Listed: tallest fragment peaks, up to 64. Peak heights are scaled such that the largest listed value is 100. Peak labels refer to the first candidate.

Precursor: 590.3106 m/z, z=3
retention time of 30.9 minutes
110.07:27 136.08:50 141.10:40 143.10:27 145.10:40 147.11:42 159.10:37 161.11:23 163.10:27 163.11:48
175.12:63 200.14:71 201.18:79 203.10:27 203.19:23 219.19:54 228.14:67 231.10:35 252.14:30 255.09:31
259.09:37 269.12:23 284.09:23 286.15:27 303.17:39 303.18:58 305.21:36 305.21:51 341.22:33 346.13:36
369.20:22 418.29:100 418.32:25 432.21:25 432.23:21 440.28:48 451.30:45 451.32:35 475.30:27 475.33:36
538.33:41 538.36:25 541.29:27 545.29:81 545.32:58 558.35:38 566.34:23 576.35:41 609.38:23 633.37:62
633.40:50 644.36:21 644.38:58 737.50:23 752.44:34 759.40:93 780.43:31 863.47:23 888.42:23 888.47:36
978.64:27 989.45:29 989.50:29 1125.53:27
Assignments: 175.12 y1 +R | 303.18 y2 +Q | 432.23 y3 +E | 545.29 y4 +L | 644.38 y5 +V | 759.40 y6 +D | 888.42 y7 +E | 989.50 y8 +T | 432.21 y11^3+ +TGF | 418.29 b1 +[+304.2054]-I | 475.33 b2 +G | 576.35 b3 +T | 633.37 b4 +G | 780.43 b5 +F | 1125.53 b8 +TED | 286.15 y2-NH3 | 558.35 b3-H2O | 863.47 b6-H2O | 346.13 int(TED) | 305.21 cleaved tag
First choice: [+304.2054]-IGTGFTEDVLEQR
Assignment confidence: secure
PTMs: an iTRAQ 8-plex tag on the N-terminus; Explained intensity: 37%; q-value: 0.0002; Neutral mass: 1767.910 Da; Order not shown by the fragments: none

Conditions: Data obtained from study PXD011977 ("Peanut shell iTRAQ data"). The sample analysed here came from Arachis hypogaea. Sample conditions: run type: fraction series; material: shell; extract: high-pH reversed-phase peptide fraction; itraq channels: mixed treatment conditions. The digesting enzyme was trypsin. Acquired on TripleTOF 5600.